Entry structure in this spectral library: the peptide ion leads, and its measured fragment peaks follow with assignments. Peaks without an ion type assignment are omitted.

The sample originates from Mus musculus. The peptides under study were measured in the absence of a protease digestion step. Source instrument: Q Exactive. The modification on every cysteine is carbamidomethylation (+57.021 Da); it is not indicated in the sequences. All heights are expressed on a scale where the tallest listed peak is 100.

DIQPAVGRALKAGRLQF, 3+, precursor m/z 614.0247
[101.071,7] [Q immonium]
[120.081,6] [F immonium]
[141.102,1] [int(PA-CO)]
[166.086,1] [y1]
[169.097,1] [int(PA)]
[201.123,21] [a2]
[229.118,6] [b2]
[357.175,2] [b3]
[691.387,3] [y6]
[819.487,1] [y7]
[1216.724,5] [y11]
[1315.797,4] [y12]
[1386.829,8] [y13]
[1466.858,8] [y14-NH3]
[1483.881,100] [y14]
[1611.941,15] [y15]
Certainty: 99%

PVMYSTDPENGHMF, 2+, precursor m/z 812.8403
[102.055,41] [E immonium]
[104.053,16] [M immonium]
[110.071,46] [H immonium]
[120.080,62] [F immonium]
[136.075,50] [Y immonium]
[169.133,93] [a2]
[185.092,10] [int(DP-CO)]
[197.128,100] [b2]
[199.107,10] [int(PE-CO)]
[213.086,12] [int(DP)]
[227.101,14] [int(PE)]
[244.092,8] [int(EN)]
[267.115,12] [int(MY-CO)]
[295.109,5] [int(MY)]
[297.122,5] [y2]
[328.168,35] [b3]
[341.143,6] [int(PEN)]
[342.127,5] [int(DPE)]
[434.186,8] [y3]
[463.236,9] [a4]
[491.232,9] [b4]
[535.223,14] [int(PENGH)]
[605.249,9] [y5]
[794.329,8] [b7]
[831.340,60] [y7]
[946.368,5] [y8]
[1047.401,8] [y9]
[1134.433,15] [y10]
[1297.517,13] [y11]
[1428.547,22] [y12]
Certainty: 99%